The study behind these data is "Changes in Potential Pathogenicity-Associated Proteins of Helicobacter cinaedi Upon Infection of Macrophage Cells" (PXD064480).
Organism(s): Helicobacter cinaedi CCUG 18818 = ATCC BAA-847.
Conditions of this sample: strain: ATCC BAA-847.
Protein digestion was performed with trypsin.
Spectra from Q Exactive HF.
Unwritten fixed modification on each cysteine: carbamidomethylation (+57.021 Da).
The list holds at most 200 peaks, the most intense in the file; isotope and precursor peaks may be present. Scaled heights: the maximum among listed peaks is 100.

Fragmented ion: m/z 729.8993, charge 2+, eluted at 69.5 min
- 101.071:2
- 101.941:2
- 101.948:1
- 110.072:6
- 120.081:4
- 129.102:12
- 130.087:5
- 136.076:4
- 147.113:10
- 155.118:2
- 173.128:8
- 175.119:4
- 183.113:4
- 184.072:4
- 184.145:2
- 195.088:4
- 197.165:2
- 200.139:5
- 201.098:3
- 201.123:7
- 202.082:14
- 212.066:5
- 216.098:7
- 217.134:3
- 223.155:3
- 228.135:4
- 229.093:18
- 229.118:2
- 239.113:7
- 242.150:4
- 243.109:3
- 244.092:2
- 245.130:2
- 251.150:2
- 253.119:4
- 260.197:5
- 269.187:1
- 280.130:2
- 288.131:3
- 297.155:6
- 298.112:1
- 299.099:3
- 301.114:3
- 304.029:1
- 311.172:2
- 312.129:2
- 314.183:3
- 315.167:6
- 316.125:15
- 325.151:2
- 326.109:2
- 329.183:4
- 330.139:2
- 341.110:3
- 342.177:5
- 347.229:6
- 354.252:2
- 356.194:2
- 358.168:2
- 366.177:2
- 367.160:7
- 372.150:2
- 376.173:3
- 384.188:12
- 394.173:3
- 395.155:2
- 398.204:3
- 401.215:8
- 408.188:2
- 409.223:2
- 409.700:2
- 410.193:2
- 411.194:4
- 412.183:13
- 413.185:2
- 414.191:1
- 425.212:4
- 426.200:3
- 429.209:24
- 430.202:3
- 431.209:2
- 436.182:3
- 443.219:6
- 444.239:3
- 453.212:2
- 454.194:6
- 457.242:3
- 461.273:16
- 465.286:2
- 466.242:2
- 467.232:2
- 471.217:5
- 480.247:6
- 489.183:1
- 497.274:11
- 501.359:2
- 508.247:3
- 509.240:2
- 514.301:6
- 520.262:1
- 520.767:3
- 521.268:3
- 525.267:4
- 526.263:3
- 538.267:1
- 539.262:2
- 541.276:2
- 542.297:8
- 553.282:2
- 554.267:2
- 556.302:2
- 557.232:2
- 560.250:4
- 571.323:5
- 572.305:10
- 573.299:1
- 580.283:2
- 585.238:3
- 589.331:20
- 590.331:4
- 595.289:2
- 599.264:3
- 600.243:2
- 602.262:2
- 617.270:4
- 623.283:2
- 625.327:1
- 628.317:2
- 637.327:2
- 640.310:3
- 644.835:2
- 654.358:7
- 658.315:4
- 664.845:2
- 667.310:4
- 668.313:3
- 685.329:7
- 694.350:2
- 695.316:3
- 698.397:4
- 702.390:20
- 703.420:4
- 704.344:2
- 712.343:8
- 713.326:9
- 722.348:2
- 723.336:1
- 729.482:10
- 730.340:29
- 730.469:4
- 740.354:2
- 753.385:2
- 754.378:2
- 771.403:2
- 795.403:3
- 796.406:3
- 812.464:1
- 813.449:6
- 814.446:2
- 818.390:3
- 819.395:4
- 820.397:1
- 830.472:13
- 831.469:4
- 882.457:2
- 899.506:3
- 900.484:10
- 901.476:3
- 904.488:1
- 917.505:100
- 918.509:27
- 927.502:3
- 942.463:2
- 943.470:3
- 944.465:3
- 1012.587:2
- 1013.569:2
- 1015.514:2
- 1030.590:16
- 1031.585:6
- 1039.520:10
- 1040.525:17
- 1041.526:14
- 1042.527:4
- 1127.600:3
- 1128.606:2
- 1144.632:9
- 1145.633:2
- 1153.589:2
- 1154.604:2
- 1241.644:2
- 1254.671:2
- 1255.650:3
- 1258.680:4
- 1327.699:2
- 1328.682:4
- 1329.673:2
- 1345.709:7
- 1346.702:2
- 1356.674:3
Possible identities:
#1 ISNNISQIQNSIK (firm, 99%)
Elemental formula: C61H107N19O22 | Calculated monoisotopic mass: 1457.7838 Da | Protein's organism: Helicobacter cinaedi | Order not fixed by the main ion series: Q7-I8
Fragment matches: 101.071 Imm-Q; 129.102 y1-18; 130.087 y1-17; 147.113 y1; 173.128 a2; 183.113 b2-18; 184.072 int SN-18; 200.139 int NI-28; 201.098 int NN-28; 201.123 b2; 202.082 int SN; 216.098 int SQ; 228.135 int NI; 229.093 int NN; 242.150 int QI; 243.109 int QN; 260.197 y2; 297.155 b3-18; 298.112 int SNN-18; 311.172 int ISQ-18; 312.129 int QNS-18; 315.167 b3; 316.125 int SNN; 329.183 int ISQ; 330.139 int QNS; 342.177 int NNI; 347.229 y3; 356.194 int IQN; 401.215 a4; 411.194 b4-18; 412.183 b4-17; 413.185 b4-17 isotope; 429.209 b4; 457.242 int SQIQ; 461.273 y4; 514.301 a5; 525.267 b5-17; 542.297 b5; 571.323 y5-18; 572.305 y5-17; 589.331 y5; 590.331 y5 isotope; 664.845 y12-17^2; 740.354 b7-17; 812.464 y7-18; 813.449 y7-17; 814.446 y7-17 isotope; 830.472 y7; 831.469 y7 isotope; 900.484 y8-17; 917.505 y8; 918.509 y8 isotope; 1012.587 y9-18; 1013.569 y9-17; 1030.590 y9; 1031.585 y9 isotope; 1127.600 y10-17; 1128.606 y10-17 isotope; 1144.632 y10; 1145.633 y10 isotope; 1241.644 y11-17; 1258.680 y11; 1327.699 y12-18; 1328.682 y12-17; 1345.709 y12; 1346.702 y12 isotope
Probable co-eluting peptide: THHLSGANITIPFKEEAYR (3+, m/z 728.71): 175.119 y1; 239.113 b2; 376.173 b3; 409.223 y3; 667.310 y5; 704.344 b7; 795.403 y6; 818.390 b8; 942.463 y7; 1039.520 y8